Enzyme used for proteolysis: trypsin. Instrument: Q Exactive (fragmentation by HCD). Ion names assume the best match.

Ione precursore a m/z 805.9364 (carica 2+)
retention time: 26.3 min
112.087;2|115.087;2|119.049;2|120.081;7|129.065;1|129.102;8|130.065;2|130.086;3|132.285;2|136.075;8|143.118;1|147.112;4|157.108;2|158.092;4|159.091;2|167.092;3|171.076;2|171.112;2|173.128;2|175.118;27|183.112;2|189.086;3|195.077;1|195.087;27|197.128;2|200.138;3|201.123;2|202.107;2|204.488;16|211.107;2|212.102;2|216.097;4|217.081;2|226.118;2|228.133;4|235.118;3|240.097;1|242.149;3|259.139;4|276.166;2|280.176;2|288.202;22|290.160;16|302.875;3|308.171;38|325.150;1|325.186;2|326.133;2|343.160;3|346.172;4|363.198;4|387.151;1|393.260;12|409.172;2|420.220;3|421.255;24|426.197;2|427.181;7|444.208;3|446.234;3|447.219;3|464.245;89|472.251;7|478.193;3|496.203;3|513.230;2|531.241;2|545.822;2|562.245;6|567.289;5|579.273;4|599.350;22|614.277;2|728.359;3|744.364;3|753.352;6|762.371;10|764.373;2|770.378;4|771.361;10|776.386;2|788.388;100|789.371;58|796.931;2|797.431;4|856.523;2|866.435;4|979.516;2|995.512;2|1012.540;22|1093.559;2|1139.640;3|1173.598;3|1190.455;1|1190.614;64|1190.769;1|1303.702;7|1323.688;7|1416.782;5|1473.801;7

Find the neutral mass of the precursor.
The neutral mass is 1609.858 Da, from (m/z − 1.00728) × 2.

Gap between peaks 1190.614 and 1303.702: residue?
Difference 113.088, in line with leucine or isoleucine (L/I) (residue mass 113.084).

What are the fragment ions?
175.118 y1
567.289 y5
753.352 y7
866.435 y8
979.516 y9
1093.559 y10
1190.614 y11
1303.702 y12
1416.782 y13
1473.801 y14
195.087 b2
308.171 b3
421.255 b4
157.108 y1-H2O
158.092 y1-NH3
290.160 b3-H2O
167.092 a2
280.176 a3
393.260 a4
796.931 prec-H2O(2+)
325.186 internal IPN
112.087 imm R-NH3
136.075 imm Y

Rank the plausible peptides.
HGLIPNLLGEGTYAR (99%)

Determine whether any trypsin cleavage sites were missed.
No, none.

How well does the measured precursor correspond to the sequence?
The calculated m/z comes out at 805.9361, for an error of +0.4 ppm.

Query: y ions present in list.
y1, y5, y7, y8, y9, y10, y11, y12, y13 and y14.

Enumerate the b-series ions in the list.
b2, b3 and b4.